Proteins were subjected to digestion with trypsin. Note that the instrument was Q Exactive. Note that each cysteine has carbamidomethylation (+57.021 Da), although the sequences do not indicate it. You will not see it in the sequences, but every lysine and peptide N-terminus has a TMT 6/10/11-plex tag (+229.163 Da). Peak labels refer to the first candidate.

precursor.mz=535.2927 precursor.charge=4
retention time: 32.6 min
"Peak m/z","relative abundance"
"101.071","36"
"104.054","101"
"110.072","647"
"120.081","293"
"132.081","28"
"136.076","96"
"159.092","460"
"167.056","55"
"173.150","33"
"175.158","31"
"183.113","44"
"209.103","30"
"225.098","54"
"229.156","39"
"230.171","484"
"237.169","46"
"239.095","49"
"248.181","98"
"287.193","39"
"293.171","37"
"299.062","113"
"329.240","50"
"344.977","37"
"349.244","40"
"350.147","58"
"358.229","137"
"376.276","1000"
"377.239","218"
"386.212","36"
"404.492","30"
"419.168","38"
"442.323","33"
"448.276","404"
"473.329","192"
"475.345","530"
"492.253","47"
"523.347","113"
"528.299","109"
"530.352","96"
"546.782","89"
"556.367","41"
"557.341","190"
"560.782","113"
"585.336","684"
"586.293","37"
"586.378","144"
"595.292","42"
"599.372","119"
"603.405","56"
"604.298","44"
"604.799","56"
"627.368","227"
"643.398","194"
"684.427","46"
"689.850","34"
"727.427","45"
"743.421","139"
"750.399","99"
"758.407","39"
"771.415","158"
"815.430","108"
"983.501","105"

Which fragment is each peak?
376.276 (y1+) | 475.345 (y2+) | 603.405 (y3+) | 377.239 (b1+) | 448.276 (b2+) | 585.336 (b3+) | 293.171 (b3++) | 771.415 (b4+) | 386.212 (b4++) | 983.501 (b6+) | 492.253 (b6++) | 560.782 (b7++) | 604.298 (b8++) | 586.378 (y3-NH3+) | 595.292 (b8-H2O++) | 349.244 (a1+) | 557.341 (a3+) | 743.421 (a4+) | 209.103 (internal AH) | 225.098 (internal HS) | 350.147 (internal PDH) | 101.071 (imm Q) | 110.072 (imm H) | 120.081 (imm F) | 159.092 (imm W) | 230.171 (whole tag) | 604.799 (b8++ 13C)

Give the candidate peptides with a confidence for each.
* FAHWPDHSLGSAQVK: 99%

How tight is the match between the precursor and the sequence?
theoretical_mz=535.2941; error=-2.7 ppm.